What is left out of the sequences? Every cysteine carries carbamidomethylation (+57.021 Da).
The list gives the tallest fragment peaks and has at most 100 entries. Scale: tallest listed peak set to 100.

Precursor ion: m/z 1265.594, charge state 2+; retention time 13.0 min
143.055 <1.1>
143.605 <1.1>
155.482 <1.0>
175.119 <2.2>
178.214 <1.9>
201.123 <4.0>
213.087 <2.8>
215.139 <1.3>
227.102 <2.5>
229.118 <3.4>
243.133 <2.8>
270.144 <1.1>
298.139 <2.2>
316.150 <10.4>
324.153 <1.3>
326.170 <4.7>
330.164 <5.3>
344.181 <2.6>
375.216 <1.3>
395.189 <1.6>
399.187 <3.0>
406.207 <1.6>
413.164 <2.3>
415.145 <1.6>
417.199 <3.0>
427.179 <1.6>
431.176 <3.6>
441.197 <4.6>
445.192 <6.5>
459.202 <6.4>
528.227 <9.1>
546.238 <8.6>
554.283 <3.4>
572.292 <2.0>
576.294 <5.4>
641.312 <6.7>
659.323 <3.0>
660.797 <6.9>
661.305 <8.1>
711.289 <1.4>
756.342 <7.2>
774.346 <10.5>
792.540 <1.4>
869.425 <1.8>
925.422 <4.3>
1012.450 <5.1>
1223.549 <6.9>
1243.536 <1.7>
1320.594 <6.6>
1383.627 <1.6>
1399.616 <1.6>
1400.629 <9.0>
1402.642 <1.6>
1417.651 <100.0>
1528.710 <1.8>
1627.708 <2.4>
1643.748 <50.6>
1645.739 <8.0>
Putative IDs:
- SDIETLDIPEPPPNSGYECQLR (prob. 99%)
PTMs: only the fixed ones; Molecular formula: C108H168N28O40S; Share of listed intensity explained: 83%; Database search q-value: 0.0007; Observed mass: 2529.173 Da; Residues whose order the peaks leave open: S1-I3, P9-E10, P13-N14, G16-E18, C19-L21
Fragment annotation: 175.12 is y1 | 201.12 is internal-DI-CO | 215.14 is internal-TL | 227.10 is internal-PE | 229.12 is internal-DI | 243.13 is internal-IE | 298.14 is b3-H2O | 316.15 is b3 | 324.15 is internal-PEP | 326.17 is internal-DIP | 330.16 is internal-TLD | 344.18 is internal-IET | 406.21 is internal-PPPN | 417.20 is a4 | 427.18 is b4-H2O | 445.19 is b4 | 528.23 is b5-H2O | 546.24 is b5 | 576.29 is y4 | 641.31 is b6-H2O | 659.32 is b6 | 660.80 is y11^2 | 756.34 is b7-H2O | 774.35 is b7 | 869.43 is b8-H2O | 925.42 is y7 | 1012.45 is y8 | 1223.55 is y10 | 1320.59 is y11 | 1400.63 is y12-NH3 | 1417.65 is y12 | 1643.75 is y14 | 1645.74 is b16-NH3

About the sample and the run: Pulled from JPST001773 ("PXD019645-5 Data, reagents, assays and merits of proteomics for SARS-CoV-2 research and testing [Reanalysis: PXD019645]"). The digesting enzyme was trypsin. The experiment used Orbitrap Fusion Lumos as its mass spectrometer.